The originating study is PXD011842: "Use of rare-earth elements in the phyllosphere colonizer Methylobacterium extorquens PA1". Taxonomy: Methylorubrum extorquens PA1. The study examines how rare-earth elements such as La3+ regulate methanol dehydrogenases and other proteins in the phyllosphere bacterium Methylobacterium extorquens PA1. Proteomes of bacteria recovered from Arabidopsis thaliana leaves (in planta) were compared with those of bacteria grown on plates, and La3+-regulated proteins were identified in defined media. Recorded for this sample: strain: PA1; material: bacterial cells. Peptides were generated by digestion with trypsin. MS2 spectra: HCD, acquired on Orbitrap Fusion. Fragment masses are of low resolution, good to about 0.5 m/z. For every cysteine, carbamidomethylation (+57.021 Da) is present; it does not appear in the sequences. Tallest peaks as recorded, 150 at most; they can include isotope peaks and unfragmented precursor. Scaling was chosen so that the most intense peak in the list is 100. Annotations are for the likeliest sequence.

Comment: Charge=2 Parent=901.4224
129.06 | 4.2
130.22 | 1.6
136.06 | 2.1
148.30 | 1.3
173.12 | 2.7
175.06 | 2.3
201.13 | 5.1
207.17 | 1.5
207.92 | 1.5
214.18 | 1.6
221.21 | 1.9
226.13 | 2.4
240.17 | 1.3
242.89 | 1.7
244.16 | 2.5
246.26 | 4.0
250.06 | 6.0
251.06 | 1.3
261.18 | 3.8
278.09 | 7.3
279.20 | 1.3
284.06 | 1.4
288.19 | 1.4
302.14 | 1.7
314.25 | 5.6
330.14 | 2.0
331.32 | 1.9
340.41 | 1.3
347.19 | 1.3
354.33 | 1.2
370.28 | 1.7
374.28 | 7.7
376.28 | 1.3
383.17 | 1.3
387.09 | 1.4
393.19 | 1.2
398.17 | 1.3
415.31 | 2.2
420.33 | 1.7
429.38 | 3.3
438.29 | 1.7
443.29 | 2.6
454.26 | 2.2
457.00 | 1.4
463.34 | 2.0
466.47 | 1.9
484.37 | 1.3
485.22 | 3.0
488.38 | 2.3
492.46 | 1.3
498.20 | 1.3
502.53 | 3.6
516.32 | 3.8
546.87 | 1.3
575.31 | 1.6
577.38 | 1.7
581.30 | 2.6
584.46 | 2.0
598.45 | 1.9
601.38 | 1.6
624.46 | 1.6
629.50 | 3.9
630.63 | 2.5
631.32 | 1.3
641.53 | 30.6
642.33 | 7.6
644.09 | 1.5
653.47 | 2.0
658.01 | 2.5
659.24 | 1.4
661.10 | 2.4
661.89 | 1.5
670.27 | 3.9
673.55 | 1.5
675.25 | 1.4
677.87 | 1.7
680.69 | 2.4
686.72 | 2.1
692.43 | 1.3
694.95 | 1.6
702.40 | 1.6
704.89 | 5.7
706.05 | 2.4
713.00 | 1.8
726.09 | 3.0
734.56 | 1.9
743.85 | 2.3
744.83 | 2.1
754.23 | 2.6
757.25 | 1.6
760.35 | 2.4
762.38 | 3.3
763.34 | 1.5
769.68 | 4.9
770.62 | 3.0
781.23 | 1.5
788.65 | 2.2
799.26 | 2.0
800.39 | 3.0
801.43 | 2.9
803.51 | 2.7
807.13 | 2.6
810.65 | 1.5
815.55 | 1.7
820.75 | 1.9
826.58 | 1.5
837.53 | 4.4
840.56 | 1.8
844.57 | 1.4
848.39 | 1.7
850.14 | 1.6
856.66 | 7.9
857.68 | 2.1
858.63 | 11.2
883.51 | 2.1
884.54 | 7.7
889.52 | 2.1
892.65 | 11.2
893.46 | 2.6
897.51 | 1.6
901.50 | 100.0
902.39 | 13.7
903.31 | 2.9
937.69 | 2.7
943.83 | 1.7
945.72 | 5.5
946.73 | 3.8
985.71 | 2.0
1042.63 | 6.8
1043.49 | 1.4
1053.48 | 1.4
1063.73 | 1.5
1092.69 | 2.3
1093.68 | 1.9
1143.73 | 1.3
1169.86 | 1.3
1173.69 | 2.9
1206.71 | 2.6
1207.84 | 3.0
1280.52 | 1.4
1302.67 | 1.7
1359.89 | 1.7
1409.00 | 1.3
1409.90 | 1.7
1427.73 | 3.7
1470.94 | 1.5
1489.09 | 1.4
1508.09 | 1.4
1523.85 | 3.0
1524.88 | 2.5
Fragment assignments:
246.26	y2
374.28	y3
641.53	y6
769.68	y7
856.66	y8
985.71	y9
1042.63	y10
1173.69	y11
1302.67	y12
1359.89	y13
201.13	b2
314.25	b3
443.29	b4
629.50	b6
760.35	b7
624.46	y6-NH3
173.12	a2
415.31	a4
601.38	a6
892.65	precursor-H2O(2+)
642.33	y6+i
770.62	y7+i
857.68	y8+i
1043.49	y10+i
Shortlist:
1) AEIEGEMGESQPGLQAR: 0.99
Chemical formula: C73H120N22O29S
Monoisotopic mass: 1800.8312 Da
Precursor mass error: -0.5 ppm
Source protein: Protein RecA (recA, A0A1S1P431)
Residues: 169-185
Species: Methylorubrum extorquens
Neutral mass: 1800.830 Da